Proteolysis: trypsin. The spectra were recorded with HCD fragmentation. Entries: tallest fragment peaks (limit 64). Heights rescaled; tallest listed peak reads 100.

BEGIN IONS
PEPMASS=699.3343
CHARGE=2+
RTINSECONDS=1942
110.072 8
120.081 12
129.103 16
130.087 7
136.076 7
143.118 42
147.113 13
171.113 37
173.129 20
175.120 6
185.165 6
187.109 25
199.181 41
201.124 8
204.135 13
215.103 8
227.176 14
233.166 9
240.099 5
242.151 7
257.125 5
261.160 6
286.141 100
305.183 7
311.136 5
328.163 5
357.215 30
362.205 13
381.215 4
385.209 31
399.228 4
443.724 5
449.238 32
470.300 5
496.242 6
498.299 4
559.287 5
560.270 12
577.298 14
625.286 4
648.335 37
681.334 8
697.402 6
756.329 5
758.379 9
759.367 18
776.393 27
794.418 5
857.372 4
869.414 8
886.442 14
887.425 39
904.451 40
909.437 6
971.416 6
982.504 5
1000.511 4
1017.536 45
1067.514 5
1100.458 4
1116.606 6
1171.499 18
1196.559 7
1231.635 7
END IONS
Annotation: 147.113 y1; 381.215 y3; 496.242 y4; 625.286 y5; 756.329 y6; 857.372 y7; 971.416 y8; 1100.458 y9; 1171.499 y10; 227.176 b2; 129.103 y1-H2O; 130.087 y1-NH3; 199.181 a2; 136.076 imm. Y
Suggested sequence: IIAENTMEDAYK - 90%
Mods: none
Formula: C60H96N14O22S
Calculated monoisotopic mass: 1396.6544 Da
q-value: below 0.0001
Measured neutral mass: 1396.654 Da
Order not shown by the fragments: A10-Y11